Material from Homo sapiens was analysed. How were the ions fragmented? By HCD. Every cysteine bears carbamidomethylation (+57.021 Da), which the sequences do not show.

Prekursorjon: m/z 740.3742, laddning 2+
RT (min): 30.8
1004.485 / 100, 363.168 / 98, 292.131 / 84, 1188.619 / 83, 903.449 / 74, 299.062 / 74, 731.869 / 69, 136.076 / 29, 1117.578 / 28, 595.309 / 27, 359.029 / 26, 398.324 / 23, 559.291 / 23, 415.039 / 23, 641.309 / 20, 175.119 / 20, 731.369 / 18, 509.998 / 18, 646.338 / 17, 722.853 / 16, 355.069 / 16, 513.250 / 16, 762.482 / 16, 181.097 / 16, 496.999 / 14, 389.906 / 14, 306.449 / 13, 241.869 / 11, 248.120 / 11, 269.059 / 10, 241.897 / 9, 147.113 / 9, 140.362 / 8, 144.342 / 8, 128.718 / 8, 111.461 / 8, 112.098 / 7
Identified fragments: imm(Y) 136.076 | y1+ 175.119 | b2+ 292.131 | b3+ 363.168 | y4+ 513.250 | y9++ 559.291 | y5+ 641.309 | precursor-H2O++ 731.369 | precursor-NH3++ 731.869 | y7+ 903.449 | y8+ 1004.485 | y9+ 1117.578 | y10+ 1188.619
Rank 1: YQALTYVQSNHR
Certainty: 99%
Alternatives: none
PTMs: none
Molecular formula: C65H98N20O20
Share of listed intensity explained: 62%
From protein: Adenylate kinase 8 (AK8, Q96MA6)
Position in protein: 251-262
Neutral mass: 1478.734 Da
Order taken from the database: Y1-Q2, Y6-V7, S9-H11